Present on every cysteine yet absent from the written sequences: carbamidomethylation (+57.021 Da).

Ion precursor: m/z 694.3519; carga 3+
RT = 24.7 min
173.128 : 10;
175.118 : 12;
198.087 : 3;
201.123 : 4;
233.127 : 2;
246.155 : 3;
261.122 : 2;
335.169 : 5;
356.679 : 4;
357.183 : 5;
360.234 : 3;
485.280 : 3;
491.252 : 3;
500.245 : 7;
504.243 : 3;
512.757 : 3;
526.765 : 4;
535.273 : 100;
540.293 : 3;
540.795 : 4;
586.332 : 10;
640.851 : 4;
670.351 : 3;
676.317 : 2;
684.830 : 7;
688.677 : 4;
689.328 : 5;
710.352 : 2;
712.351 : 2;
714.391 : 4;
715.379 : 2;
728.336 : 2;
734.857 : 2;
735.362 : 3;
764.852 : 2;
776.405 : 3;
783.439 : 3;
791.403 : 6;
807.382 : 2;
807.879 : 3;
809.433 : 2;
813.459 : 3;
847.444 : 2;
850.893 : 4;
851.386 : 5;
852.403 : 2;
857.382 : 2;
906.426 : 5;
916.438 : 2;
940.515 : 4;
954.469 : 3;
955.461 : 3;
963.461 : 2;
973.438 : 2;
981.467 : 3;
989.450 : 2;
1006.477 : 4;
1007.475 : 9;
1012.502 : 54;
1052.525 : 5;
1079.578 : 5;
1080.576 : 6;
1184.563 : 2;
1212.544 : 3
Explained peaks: 175.12 -> y1 +R; 710.35 -> y5; 809.43 -> y6 +V; 535.27 -> y8(2+) +PY; 1184.56 -> y9 +D; 734.86 -> y12(2+) +GIN; 791.40 -> y13(2+) +I; 906.43 -> y15(2+) +DD; 500.25 -> b4; 670.35 -> b6 +IG; 783.44 -> b7 +I; 1012.50 -> b9 +ND; 954.47 -> y7-18; 955.46 -> y7-17; 1052.53 -> y8-17; 526.77 -> y8-17(2+); 688.68 -> precursor-17(3+); 233.13 -> internal PY-28; 261.12 -> internal PY; 735.36 -> y12(2+) M+1
ID: LRDDIGINDPYVSYRER - 99%
Modified residues: none | Molecular formula: C90H141N27O30 | Matched intensity: 57% | Bonds covered: 10 of 16 | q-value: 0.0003 | Neutral mass: 2080.034 Da | Residues whose order the peaks leave open: L1-R2, P10-Y11, S13-E16

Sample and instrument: Source species: Nicotiana benthamiana. Experimental condition: material: leaf; treatment: vehicle (DMSO). Digestion enzyme: trypsin. Tandem mass spectra were obtained on Q Exactive by means of HCD fragmentation.